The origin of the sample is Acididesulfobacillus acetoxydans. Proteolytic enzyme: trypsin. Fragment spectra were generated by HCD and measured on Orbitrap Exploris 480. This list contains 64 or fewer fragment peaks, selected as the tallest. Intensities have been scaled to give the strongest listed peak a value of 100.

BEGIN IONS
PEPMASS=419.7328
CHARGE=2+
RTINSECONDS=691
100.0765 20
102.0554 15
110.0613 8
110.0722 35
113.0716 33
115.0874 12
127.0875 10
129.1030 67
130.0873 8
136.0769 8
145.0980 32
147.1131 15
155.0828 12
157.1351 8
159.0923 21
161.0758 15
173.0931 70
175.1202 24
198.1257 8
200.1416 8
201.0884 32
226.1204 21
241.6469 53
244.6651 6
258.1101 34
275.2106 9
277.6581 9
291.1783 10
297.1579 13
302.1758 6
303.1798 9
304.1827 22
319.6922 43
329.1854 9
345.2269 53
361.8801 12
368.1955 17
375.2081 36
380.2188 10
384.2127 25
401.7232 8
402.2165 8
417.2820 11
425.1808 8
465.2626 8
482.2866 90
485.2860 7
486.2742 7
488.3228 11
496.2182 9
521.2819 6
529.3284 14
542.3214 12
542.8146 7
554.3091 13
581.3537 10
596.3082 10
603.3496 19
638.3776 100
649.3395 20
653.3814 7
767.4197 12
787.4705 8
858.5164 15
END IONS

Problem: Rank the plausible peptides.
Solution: AEGVHGLR - 99%

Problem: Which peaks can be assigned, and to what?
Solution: 638.38 (y6), 482.29 (y4), 173.09 (a2), 241.65 (y4 2+), 345.23 (y3), 319.69 (y6 2+), 375.21 (y7-H2O 2+), 110.07 (imm H), 258.11 (b3), 201.09 (b2), 384.21 (y7 2+), 175.12 (y1), 102.06 (imm E), 767.42 (y7), 291.18 (y5 2+), 581.35 (y5), 465.26 (y4-NH3)

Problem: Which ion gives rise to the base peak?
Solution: That's y6 at m/z 638.3776, in other words the last 6 residues (GVHGLR), charge 1+.

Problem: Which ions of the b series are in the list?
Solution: b2 and b3.

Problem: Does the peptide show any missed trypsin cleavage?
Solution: None were missed.